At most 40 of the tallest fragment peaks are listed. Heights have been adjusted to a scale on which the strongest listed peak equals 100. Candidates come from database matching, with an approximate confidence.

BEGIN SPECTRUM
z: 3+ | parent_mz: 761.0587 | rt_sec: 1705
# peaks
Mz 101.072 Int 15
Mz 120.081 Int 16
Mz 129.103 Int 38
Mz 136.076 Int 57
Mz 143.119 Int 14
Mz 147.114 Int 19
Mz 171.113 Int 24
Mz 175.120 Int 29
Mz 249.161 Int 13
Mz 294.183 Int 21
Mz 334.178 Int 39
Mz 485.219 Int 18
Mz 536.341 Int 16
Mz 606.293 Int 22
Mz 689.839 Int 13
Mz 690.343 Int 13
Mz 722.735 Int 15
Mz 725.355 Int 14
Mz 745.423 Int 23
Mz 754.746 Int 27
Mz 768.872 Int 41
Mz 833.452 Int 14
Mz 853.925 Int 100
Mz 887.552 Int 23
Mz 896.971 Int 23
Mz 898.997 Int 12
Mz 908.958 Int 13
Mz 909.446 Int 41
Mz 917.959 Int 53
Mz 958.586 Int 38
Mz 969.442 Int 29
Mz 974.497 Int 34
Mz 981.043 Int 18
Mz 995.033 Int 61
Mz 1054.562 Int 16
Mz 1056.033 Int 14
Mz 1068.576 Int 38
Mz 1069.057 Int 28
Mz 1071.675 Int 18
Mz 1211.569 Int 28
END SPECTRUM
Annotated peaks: immonium Q (101.07), immonium Y (136.08), a2 (143.12), b2 (171.11), y1 (175.12), b3 (334.18), y12^2 (689.84), y12^2 M+1 (690.34), y13^2 (725.36), b7 (745.42), y14^2 (768.87), y7 (833.45), y16^2 (853.93), y17-H2O^2 (908.96), y17-NH3^2 (909.45), y17^2 (917.96), y18^2 (974.50), y19^2 (1056.03)
Likeliest peptide: VAYLQGLSAGMDLEKESKEGR
Est. probability: 0.90
Chemical formula: C97H161N27O34S | Mass error: +5.4 ppm | Share of listed intensity explained: 51% | Bonds covered: 9 of 20 | Protein: AraC family transcriptional regulator (SAMN02745219_01746, A0A1M6GIE9) | Residues: 8-28 | Precursor neutral mass: 2280.154 Da | Order taken from the database: V1-A2, G6-L7, G10-E14, K15-G20
Likely co-fragmented peptide: GRNPQTGEEIEIAAARVPVFK/3 at m/z 761.42, with y1 (147.11), y2 (294.18), y8 (887.55), y9 (958.59), b9 (969.44), y10 (1071.68), b11 (1211.57)

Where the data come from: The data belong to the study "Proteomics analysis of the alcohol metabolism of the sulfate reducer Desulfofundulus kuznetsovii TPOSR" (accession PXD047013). The sample originates from Desulfofundulus sp. TPOSR. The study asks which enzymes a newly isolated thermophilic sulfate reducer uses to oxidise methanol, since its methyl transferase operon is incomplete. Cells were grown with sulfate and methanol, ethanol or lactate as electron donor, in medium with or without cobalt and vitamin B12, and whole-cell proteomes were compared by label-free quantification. Recorded for this sample: strain: TPOSR (DSM 110707); genome: GCF_011393055.1; material: cells; treatment: lactate (20 mM) as electron donor; time: mid-exponential phase. The peptides come from proteins digested with trypsin. Tandem mass spectra were obtained on Orbitrap Exploris 480 by means of HCD fragmentation.